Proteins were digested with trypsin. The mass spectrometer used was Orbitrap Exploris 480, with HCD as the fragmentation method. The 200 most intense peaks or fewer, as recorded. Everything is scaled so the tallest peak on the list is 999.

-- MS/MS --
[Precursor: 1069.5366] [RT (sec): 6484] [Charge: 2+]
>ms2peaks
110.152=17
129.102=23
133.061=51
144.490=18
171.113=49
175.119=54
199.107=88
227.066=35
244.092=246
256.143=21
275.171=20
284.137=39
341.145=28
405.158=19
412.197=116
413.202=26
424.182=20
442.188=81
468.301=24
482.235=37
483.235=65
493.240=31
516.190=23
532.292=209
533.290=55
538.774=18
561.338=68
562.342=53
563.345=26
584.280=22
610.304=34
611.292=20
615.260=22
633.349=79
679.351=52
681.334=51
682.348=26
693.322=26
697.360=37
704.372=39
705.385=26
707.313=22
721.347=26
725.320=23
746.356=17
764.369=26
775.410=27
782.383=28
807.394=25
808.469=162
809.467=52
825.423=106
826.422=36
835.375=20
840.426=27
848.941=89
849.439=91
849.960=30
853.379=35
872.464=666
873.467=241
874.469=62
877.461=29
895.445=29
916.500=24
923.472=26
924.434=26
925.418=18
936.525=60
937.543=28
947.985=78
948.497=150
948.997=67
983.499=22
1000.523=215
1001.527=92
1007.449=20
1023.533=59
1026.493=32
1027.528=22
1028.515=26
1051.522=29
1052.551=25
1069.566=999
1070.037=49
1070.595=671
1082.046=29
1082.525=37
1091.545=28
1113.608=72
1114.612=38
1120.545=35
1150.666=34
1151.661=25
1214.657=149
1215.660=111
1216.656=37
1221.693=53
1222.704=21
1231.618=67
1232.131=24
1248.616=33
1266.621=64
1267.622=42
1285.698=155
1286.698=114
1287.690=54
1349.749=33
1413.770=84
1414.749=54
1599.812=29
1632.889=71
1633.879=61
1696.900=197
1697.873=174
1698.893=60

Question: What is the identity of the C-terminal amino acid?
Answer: R, that is, arginine.

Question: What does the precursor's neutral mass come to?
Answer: Computed: 2137.059 Da. Method: (m/z − 1.00728) × 2.

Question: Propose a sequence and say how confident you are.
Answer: DQPTPWQATLQPAATPIM(ox)R
How sure: very strong, 99%

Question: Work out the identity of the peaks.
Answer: y1 = 175.12 | y4 = 532.29 | y5 = 633.35 | y6 = 704.37 | y7 = 775.41 | y8 = 872.46 | y9 = 1000.52 | y10 = 1113.61 | y11 = 1214.66 | y12 = 1285.70 | y13 = 1413.77 | y14 = 1599.81 | y15 = 1696.90 | y15²⁺ = 848.94 | y17²⁺ = 947.99 | b2 = 244.09 | b3 = 341.15 | b4 = 442.19 | b6 = 725.32 | b7 = 853.38 | b8 = 924.43 | b11 = 1266.62 | y8-CH4SO = 808.47 | y9-CH4SO = 936.53 | y9-NH3 = 983.50 | y12-CH4SO = 1221.69 | y13-CH4SO = 1349.75 | y15-CH4SO = 1632.89 | y15-NH3²⁺ = 840.43 | b2-NH3 = 227.07 | b4-H2O = 424.18 | b6-H2O = 707.31 | b7-H2O = 835.38 | b9-H2O = 1007.45 | b10-H2O = 1120.55 | b11-H2O = 1248.62 | int. PT-CO = 171.11 | int. PT = 199.11 | int. PW-CO = 256.14 | int. PW = 284.14 | int. PWQ = 412.20 | int. PWQA = 483.24 | int. PWQAT = 584.28 | int. PTPWQA = 681.33 | int. PWQ isotope = 413.20 | y4 isotope = 533.29 | y8-CH4SO isotope = 809.47 | y15²⁺ isotope = 849.44 | y8 isotope = 873.47 | y8 2nd isotope = 874.47 | y9 isotope = 1001.53 | y10 isotope = 1114.61 | y11 isotope = 1215.66 | y11 2nd isotope = 1216.66 | y12-CH4SO isotope = 1222.70 | b11 isotope = 1267.62 | y12 isotope = 1286.70 | y15-CH4SO isotope = 1633.88

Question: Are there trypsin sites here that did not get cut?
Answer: None were missed.